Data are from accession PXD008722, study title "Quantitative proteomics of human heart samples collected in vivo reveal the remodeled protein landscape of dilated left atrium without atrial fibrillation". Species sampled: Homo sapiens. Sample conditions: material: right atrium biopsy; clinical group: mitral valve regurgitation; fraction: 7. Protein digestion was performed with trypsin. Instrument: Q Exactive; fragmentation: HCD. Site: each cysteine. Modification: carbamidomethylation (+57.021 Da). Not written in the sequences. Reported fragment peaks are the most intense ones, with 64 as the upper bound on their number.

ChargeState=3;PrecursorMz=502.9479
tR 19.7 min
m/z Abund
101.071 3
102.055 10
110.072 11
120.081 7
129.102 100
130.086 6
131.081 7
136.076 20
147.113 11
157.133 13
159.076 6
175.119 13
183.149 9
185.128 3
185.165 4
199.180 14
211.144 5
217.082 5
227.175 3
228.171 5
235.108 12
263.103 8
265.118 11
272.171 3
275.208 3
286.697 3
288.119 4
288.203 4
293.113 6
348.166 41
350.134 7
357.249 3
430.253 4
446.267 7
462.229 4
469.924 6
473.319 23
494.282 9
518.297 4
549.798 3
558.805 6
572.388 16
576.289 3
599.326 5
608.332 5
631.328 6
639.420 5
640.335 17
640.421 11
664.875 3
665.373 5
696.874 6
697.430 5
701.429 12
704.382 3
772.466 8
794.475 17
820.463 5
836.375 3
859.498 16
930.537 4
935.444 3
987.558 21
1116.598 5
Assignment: VKYEGASAEVGKLR (secure)
Molecular formula: C66H111N19O21 | Mass error: +1.1 ppm | Share of listed intensity explained: 38% | Backbone bonds with an ion: 12 of 13 | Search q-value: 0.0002 | Species: Homo sapiens | Neutral mass: 1505.822 Da
Ion assignments: imm E = 102.055, imm Y = 136.076, y1 = 175.119, b2-NH3 = 211.144, b2 = 228.171, y5++ = 286.697, SAE internal = 288.119, y2 = 288.203, YEG internal = 350.134, y8++ = 430.253, y13+++ = 469.924, y4 = 473.319, y10++ = 494.282, y11-H2O++ = 549.798, y11++ = 558.805, y5 = 572.388, y12-H2O++ = 631.328, y12++ = 640.335, y6 = 701.429, y13++ = 704.382, y7 = 772.466, y8 = 859.498, y9 = 930.537, b9 = 935.444, y10 = 987.558, y11 = 1116.598